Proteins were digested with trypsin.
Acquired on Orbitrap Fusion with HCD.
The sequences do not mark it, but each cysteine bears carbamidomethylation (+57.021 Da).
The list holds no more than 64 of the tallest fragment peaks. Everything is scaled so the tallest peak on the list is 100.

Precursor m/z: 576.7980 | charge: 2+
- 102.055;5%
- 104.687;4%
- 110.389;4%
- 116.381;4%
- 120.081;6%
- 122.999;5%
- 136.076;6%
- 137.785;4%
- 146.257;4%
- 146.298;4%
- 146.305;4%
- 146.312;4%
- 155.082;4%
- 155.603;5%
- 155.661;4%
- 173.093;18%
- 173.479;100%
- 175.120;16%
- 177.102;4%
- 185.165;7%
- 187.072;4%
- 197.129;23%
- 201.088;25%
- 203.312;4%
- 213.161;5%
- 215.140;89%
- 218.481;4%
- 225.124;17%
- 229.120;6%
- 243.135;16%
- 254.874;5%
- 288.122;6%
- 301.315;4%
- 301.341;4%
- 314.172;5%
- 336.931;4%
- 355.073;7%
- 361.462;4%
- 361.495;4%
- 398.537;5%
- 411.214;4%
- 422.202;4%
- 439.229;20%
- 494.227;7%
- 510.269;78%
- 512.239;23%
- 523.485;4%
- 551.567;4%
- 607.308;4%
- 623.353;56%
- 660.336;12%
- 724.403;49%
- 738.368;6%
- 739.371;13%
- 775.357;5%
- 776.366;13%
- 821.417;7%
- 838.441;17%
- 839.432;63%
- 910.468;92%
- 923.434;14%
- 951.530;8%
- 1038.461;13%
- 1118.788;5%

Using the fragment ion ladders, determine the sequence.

Neutral precursor mass: 1151.581 Da, from m/z 576.7980 at charge 2+.

y-ion series, C-terminus onward, starting at 19.018 (water plus a proton):
y1 175.120: +156.102 = R
y3 439.229: +264.109 = a gap consistent with T + Y
y4 510.269: +71.040 = A
y5 623.353: +113.084 = L/I
y6 724.403: +101.050 = T
y7 839.432: +115.029 = D
y8 910.468: +71.036 = A
Last y ion to MH+: 242.12 = a gap consistent with E + L/I, or K + N, or N + Q

The b ladder begins at 1.007 (a proton) and is read from the N-terminus:
b2 243.135: +242.128 = a gap consistent with E + L/I, or K + N
b3 314.172: +71.037 = A

The steps fix <gap 242.128>ADTLA<gap 264.109>R, where a mass stands for residues that they leave open. Mass does not tell L from I, so L stands for either.

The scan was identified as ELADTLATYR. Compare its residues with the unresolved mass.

The gap of 242.128 is EL, calculated 242.127.
The gap of 264.109 is TY, calculated 264.111.
Whole peptide: calculated 1151.582 Da, measured 1151.581.

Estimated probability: 99%
Explained peaks:
  910.468 y8
  215.140 a2
  510.269 y4
  839.432 y7
  623.353 y5
  724.403 y6
  512.239 b5-H2O
  439.229 y3
  173.093 AT internal
  225.124 b2-H2O
  243.135 b2
  175.120 y1
  821.417 y7-H2O
  136.076 Y immonium
  288.122 ADT internal
  102.055 a1
  314.172 b3
  155.082 AT-H2O internal
  411.214 y7-H2O²⁺
  187.072 AD internal
  422.202 y3-NH3